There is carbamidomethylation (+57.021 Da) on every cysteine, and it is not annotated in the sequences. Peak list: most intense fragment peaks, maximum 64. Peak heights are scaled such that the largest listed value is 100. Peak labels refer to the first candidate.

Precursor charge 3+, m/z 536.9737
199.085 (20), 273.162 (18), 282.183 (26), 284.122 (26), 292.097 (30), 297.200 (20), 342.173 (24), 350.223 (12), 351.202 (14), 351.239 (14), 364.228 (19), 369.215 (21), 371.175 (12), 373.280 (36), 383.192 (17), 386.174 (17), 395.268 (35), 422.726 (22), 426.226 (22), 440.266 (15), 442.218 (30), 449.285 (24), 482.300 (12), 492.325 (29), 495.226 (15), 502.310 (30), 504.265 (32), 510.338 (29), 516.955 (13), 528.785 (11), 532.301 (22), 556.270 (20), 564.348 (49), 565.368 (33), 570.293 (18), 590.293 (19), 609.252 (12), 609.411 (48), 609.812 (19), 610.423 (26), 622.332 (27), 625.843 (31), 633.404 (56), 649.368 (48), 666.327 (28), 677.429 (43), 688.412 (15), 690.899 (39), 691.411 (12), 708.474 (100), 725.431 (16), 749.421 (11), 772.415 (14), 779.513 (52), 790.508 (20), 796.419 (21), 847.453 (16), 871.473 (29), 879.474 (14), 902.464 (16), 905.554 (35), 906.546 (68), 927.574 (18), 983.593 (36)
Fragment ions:
- 373.280: y3+
- 510.338: y4+
- 609.411: y5+
- 708.474: y6+
- 779.513: y7+
- 983.593: y9+
- 492.325: y4-H2O+
- 609.812: b12-H2O++
Sequence: QTPADIGFAVVHILK (prob. 0.90)
PTMs: none
Elemental formula: C75H121N19O20
Calculated mass: 1607.9035 Da
Bonds covered: 6 of 14
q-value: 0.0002
Precursor neutral mass: 1607.899 Da

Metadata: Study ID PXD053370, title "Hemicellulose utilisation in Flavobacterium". The sample was prepared from Flavobacterium sp. F52. Whole-cell proteomics of Flavobacterium strains grown on xyloglucan versus glucose as sole carbon source to identify the machinery for xyloglucan utilisation. Triplicate cultures were compared by label-free quantification, revealing an induced polysaccharide utilisation locus (XyGUL). Protease for the digest: trypsin. Spectra from Orbitrap Fusion.